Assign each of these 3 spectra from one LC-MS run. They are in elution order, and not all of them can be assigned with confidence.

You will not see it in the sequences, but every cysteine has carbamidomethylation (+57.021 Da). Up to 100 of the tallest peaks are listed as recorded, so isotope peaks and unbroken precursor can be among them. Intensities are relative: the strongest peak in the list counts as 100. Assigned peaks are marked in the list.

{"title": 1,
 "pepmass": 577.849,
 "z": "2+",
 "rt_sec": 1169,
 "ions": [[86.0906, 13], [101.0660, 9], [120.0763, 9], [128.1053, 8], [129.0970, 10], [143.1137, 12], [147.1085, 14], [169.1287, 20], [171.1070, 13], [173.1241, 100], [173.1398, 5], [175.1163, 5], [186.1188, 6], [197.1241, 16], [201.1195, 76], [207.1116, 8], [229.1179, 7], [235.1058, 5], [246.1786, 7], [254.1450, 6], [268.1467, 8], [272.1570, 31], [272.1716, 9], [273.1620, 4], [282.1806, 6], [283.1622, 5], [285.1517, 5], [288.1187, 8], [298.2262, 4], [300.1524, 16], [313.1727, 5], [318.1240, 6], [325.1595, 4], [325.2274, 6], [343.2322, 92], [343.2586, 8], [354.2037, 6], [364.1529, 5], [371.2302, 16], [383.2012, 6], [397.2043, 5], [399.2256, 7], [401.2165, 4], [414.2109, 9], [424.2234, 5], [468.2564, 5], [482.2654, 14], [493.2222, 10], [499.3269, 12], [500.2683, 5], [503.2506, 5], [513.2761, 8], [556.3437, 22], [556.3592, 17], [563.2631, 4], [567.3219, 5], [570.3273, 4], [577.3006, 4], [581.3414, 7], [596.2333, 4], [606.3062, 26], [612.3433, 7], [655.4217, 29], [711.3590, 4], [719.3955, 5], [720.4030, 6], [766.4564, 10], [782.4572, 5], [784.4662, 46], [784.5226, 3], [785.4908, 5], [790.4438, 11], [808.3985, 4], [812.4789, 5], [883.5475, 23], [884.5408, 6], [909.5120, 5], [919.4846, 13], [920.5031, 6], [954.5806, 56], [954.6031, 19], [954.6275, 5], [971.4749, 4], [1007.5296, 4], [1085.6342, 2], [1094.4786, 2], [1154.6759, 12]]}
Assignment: no reliable match

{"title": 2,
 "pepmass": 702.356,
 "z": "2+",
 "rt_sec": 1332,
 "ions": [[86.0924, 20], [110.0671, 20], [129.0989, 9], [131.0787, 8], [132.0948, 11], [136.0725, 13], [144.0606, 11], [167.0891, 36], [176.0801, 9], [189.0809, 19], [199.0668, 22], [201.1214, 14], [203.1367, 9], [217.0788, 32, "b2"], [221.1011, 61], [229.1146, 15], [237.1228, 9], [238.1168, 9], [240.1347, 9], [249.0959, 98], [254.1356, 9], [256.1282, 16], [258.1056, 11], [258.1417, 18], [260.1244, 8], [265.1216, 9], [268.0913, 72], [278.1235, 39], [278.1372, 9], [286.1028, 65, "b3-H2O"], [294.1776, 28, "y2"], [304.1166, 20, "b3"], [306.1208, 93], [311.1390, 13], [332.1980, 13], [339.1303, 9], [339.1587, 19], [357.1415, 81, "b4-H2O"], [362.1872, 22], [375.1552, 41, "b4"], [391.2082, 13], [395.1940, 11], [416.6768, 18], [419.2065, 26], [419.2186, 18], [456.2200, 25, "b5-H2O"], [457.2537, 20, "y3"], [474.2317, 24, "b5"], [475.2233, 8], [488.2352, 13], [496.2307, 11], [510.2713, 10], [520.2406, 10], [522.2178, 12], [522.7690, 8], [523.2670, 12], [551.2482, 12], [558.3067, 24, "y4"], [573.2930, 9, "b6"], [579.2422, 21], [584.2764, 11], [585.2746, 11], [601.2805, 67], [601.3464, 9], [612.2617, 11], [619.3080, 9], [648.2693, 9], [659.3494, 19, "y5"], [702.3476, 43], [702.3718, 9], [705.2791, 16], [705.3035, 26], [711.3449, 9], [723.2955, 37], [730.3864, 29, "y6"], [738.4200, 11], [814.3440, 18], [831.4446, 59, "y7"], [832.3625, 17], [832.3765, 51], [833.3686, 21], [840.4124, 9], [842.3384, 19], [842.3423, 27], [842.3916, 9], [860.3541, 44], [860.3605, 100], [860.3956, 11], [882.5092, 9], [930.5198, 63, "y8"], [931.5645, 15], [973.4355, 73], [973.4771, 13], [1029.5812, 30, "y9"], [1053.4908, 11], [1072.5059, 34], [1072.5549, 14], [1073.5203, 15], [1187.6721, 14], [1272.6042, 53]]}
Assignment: DTSAVVTATTYFK 90%

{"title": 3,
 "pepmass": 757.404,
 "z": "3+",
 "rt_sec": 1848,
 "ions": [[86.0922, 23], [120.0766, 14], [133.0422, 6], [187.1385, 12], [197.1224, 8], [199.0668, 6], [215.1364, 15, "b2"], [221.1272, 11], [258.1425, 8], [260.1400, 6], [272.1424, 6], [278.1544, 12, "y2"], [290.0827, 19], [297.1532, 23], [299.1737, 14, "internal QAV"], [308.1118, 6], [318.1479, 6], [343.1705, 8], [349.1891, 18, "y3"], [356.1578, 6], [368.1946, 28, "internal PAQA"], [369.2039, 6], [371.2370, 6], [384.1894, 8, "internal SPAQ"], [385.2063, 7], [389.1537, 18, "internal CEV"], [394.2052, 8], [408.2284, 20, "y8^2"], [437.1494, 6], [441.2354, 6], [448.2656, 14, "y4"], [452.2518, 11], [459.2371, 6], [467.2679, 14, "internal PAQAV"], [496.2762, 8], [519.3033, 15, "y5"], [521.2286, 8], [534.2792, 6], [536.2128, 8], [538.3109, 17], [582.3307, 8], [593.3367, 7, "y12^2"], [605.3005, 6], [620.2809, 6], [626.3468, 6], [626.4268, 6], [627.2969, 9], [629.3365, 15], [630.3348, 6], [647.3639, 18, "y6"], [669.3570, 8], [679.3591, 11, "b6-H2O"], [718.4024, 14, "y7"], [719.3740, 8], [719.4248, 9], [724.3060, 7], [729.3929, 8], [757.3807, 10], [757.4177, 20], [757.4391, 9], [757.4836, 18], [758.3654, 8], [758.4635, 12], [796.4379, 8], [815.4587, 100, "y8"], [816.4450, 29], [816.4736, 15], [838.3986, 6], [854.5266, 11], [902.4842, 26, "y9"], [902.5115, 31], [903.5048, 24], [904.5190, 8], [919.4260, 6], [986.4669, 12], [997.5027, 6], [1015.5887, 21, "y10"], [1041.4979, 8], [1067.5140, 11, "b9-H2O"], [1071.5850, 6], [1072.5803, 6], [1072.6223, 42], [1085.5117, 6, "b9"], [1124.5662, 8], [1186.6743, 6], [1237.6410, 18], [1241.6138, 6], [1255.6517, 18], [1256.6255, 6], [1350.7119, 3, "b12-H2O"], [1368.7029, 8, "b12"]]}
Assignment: ITFSTFCEVLGLSPAQAVAMK 99%

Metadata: Sample species: Schistosoma haematobium. First in-depth proteomic characterisation of Schistosoma haematobium extracts that interact with the host: adult excretory/secretory products, adult tegument, egg excretory/secretory products and soluble egg antigens. Adult ES, tegument and egg ES were fractionated by OFFGEL electrophoresis into 24 fractions per replicate, while soluble egg antigen samples were digested in solution; numbers of replicates differ between extracts. Conditions of this sample: run type: fraction series; strain: Egyptian strain; extract: OFFGEL fraction, trypsin digest; fraction: 10. The digesting enzyme was trypsin. MS instrument: TripleTOF 5600.